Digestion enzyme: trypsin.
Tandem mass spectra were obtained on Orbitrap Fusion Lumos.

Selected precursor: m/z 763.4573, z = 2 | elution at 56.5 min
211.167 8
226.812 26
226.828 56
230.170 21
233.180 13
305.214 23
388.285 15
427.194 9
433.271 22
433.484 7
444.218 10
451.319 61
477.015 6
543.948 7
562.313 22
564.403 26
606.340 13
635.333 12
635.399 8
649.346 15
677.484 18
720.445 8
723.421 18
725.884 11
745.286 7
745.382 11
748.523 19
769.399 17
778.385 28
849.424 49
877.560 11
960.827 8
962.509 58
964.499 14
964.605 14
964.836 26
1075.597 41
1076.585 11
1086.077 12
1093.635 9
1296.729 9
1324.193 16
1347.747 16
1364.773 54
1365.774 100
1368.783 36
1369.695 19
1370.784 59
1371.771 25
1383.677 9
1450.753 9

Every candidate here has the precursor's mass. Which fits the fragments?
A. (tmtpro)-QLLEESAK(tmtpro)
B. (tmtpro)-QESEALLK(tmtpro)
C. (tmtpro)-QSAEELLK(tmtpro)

Pick B, (tmtpro)-QESEALLK(tmtpro).

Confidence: confident, 99%
Peak identities: 305.214 is intact tag, 433.271 is b1, 451.319 is y1, 562.313 is b2, 564.403 is y2, 649.346 is b3, 677.484 is y3, 748.523 is y4, 778.385 is b4, 849.424 is b5, 877.560 is y5, 962.509 is b6, 964.605 is y6, 1075.597 is b7, 1093.635 is y7
Apparently also in the isolation window: (tmtpro)-TEAYIPPREQIPGEQYK(tmtpro)PGDR [z=4] - 444.218 is y4, 606.340 is b3, 769.399 is b4, 1076.585 is b7, 1450.753 is y10